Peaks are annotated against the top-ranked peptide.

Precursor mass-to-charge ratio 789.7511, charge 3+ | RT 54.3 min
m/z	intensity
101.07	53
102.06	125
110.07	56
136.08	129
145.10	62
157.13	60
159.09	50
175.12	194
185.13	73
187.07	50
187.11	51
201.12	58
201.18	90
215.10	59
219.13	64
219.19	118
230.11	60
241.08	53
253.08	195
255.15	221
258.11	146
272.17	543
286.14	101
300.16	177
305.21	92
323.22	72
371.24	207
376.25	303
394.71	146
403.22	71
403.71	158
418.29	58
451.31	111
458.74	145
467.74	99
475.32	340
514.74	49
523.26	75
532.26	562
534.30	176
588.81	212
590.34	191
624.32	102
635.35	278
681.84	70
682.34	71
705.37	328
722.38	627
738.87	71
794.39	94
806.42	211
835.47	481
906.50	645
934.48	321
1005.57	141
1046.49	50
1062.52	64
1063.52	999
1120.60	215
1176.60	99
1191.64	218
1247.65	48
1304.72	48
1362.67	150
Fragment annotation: 101.07: imm(Q); 102.06: imm(E); 136.08: imm(Y); 157.13: IA-CO internal; 175.12: y1; 185.13: IA internal; 187.07: AD internal; 187.11: VD-CO internal; 201.12: IS internal; 215.10: VD internal; 230.11: TQ internal; 255.15: y2-NH3; 258.11: QE internal; 272.17: y2; 286.14: ADV internal; 300.16: IAD internal; 371.24: y3; 376.25: b1; 475.32: b2; 534.30: y4; 590.34: b3; 635.35: y5; 705.37: b4; 722.38: y6; 806.42: b5; 835.47: y7; 906.50: y8; 934.48: b6; 1005.57: y9; 1046.49: b7-NH3; 1063.52: b7; 1120.60: y10; 1176.60: b8; 1191.64: y11; 1247.65: b9; 1304.72: y12; 1362.67: b10
Putative IDs:
1) (itraq8)-AVDDTQEIADVAISTYVPR (0.99)
Elemental formula: C96[13C]7H167N26[15N]O36; Monoisotopic mass: 2366.2272 Da; Precursor error: +1.8 ppm; Intensity explained: 73%; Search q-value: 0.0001; Measured neutral mass: 2366.231 Da; Peptide ends: one end was not made by the enzyme; Residues the ladder does not order: none

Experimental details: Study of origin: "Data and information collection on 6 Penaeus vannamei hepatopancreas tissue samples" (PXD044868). Material from Penaeus vannamei was analysed. Recorded for this sample: material: hepatopancreas; treatment: white spot syndrome virus infection; time: 12 h post infection. Digestion was done with trypsin. Spectra were acquired on Q Exactive HF.